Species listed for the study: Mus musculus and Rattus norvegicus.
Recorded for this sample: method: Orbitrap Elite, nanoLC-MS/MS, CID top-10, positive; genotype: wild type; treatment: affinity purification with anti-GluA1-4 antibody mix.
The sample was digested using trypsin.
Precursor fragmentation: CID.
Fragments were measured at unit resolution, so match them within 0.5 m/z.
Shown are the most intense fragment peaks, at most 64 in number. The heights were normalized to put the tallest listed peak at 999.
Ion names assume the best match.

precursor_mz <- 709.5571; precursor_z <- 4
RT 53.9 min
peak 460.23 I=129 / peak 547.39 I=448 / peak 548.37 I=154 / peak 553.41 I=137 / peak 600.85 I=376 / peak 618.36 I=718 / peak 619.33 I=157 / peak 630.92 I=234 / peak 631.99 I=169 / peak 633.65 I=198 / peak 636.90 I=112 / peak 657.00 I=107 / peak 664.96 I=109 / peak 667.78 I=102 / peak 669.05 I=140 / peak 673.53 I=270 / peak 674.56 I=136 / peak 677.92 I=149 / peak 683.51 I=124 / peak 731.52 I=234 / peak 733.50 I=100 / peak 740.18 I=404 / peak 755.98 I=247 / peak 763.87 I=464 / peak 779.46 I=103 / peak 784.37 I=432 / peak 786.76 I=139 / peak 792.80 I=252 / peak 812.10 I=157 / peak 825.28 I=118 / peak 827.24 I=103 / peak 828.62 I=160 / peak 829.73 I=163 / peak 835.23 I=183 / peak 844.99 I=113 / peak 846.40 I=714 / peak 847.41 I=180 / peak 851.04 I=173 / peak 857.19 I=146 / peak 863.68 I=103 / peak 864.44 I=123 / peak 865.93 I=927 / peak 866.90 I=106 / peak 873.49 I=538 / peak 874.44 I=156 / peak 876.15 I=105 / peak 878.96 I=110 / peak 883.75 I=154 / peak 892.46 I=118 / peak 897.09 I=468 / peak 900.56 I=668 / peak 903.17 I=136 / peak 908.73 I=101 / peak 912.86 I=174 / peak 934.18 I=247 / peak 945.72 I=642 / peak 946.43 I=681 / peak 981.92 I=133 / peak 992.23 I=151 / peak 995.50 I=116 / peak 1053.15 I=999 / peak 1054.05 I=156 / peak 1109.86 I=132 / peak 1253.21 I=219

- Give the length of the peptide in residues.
  24 residues long.

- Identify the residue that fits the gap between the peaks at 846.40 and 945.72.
  The observed gap, 99.32, agrees with the residue mass of valine (V), 99.07.

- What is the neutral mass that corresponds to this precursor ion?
  Multiplying (m/z − 1.00728) by 4 gives a neutral mass of 2834.199 Da.

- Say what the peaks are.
  460.23 = y4, 547.39 = y5, 548.37 = y5 isotope, 618.36 = y6, 619.33 = y6 isotope, 731.52 = y7, 740.18 = b18^3, 755.98 = b12^2, 763.87 = b19^3, 784.37 = b13^2, 846.40 = y8, 847.41 = y8 isotope, 865.93 = b14^2, 873.49 = y15^2, 897.09 = b23^3, 945.72 = y9, 995.50 = b16^2, 1053.15 = b17^2, 1109.86 = b18^2, 1253.21 = b21^2

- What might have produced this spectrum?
  NHEM(+15.99)FEGNDKYEGYC(+57.02)VDLASEIAK - very high